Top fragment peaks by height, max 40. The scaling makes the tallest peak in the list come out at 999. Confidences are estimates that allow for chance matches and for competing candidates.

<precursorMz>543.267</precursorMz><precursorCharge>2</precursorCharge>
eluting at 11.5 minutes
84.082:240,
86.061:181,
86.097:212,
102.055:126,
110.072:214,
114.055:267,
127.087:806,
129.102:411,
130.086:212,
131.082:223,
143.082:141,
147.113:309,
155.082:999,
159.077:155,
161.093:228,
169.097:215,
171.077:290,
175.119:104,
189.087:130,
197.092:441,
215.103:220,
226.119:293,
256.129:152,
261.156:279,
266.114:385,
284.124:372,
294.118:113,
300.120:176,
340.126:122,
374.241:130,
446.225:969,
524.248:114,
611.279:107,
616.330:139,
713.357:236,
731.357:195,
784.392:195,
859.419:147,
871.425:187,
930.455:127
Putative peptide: EGPAQNDLNK
Confidence: confident, 98%
Modified residues: none; Explained intensity: 35%; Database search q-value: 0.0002; Taxon: Felis catus; Measured neutral mass: 1084.519 Da
Peak identities: [(147.113, "y1+"), (261.156, "y2+"), (374.241, "y3+"), (284.124, "b3+"), (129.102, "y1-H2O+"), (130.086, "y1-NH3+"), (713.357, "y6-H2O+"), (784.392, "y7-H2O+"), (266.114, "b3-H2O+"), (102.055, "a1+"), (159.077, "a2+"), (256.129, "a3+"), (226.119, "internal-GPA"), (84.082, "K-NH3 immonium"), (86.097, "L/I immonium")]

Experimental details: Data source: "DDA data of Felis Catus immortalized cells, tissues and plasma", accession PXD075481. organism=Felis catus. The sample: material: brain tissue; health: healthy. Proteolytic enzyme: trypsin. The measurements used Q Exactive HF as the mass spectrometer and HCD for fragmentation.